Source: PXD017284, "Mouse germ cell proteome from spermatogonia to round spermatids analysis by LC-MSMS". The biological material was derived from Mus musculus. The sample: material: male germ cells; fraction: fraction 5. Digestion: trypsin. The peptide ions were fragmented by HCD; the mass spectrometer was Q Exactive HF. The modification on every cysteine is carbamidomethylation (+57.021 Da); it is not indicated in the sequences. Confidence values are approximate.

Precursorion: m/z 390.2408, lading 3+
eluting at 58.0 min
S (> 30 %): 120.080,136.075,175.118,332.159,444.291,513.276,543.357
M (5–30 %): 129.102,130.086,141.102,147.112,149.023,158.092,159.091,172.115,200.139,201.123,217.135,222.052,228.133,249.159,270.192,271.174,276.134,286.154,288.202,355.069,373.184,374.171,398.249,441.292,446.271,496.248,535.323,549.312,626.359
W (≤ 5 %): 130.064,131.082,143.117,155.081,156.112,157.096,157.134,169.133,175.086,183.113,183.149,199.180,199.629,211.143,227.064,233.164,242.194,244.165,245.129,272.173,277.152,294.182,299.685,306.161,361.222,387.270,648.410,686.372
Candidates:
#1 RIQDIVGVLR [near certain]
PTMs: none | Calculated mass: 1167.7088 Da | Precursor error: -7.0 ppm | Intensity explained: 45% | From protein: 28S rRNA (cytosine-C(5))-methyltransferase (Nop2, Q922K7) | Location: 227-236 | Measured neutral mass: 1167.701 Da | Order not fixed by the main ion series: R1-I2
Peaks accounted for: 513.276 is b4 | 444.291 is y4 | 175.118 is y1 | 543.357 is y5 | 626.359 is b5 | 129.102 is internal-VG-28 | 271.174 is y2-17 | 270.192 is b2 | 288.202 is y2 | 398.249 is b3 | 158.092 is y1-17 | 496.248 is b4-17 | 387.270 is y3 | 157.096 is internal-VG | 242.194 is a2 | 199.629 is b3(2+)